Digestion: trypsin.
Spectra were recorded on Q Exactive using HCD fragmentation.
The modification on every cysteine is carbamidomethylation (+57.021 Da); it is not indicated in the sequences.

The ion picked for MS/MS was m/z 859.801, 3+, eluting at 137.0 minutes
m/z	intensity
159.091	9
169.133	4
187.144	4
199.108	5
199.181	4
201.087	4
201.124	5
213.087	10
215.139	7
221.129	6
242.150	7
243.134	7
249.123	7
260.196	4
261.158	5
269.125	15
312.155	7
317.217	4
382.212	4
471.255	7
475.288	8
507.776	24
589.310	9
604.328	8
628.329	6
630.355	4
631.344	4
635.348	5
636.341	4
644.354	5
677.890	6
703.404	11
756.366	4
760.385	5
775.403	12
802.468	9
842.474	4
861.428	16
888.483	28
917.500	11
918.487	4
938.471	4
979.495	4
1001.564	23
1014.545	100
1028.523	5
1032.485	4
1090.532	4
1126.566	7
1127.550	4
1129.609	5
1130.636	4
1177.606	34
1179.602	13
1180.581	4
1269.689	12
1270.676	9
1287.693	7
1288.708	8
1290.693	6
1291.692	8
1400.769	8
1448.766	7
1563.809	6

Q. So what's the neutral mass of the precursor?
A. The calculation (m/z − 1.00728) × 3 returns 2576.381 Da.

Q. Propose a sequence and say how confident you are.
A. KIEGAEFLLQGTLYPDVVESAGIK
Assignment confidence: confident
Other candidates: none found

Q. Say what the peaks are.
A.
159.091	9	?
169.133	4	?
187.144	4	internal TL-CO
199.108	5	?
199.181	4	?
201.087	4	internal AE
201.124	5	?
213.087	10	internal PD
215.139	7	internal TL
221.129	6	?
242.150	7	internal LQ
243.134	7	internal IE
249.123	7	?
260.196	4	y2
261.158	5	internal FL
269.125	15	?
312.155	7	internal PDV
317.217	4	y3
382.212	4	?
471.255	7	?
475.288	8	y5
507.776	24	y10(2+)
589.310	9	y11(2+)
604.328	8	y6
628.329	6	b6
630.355	4	?
631.344	4	?
635.348	5	b12-H2O(2+)
636.341	4	?
644.354	5	b12(2+)
677.890	6	?
703.404	11	y7
756.366	4	?
760.385	5	?
775.403	12	b7
802.468	9	y8
842.474	4	?
861.428	16	?
888.483	28	b8
917.500	11	y9
918.487	4	?
938.471	4	?
979.495	4	?
1001.564	23	b9
1014.545	100	y10
1028.523	5	?
1032.485	4	?
1090.532	4	?
1126.566	7	?
1127.550	4	?
1129.609	5	b10
1130.636	4	?
1177.606	34	y11
1179.602	13	?
1180.581	4	?
1269.689	12	b12-H2O
1270.676	9	b12-NH3
1287.693	7	b12
1288.708	8	?
1290.693	6	y12
1291.692	8	y12 13C
1400.769	8	b13
1448.766	7	y14
1563.809	6	?

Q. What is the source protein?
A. GMP synthase [glutamine-hydrolyzing] (guaA, O66601), residues 312 to 335.

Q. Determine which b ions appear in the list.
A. b6, b7, b8, b9, b10, b12 and b13.

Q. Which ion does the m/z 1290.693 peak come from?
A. m/z: 1290.693 | Ion: y12 | Description: the last 12 residues (LYPDVVESAGIK), charge 1+

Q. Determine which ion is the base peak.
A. Assignment for m/z 1014.545: y10, i.e. the last 10 residues (PDVVESAGIK), charge 1+.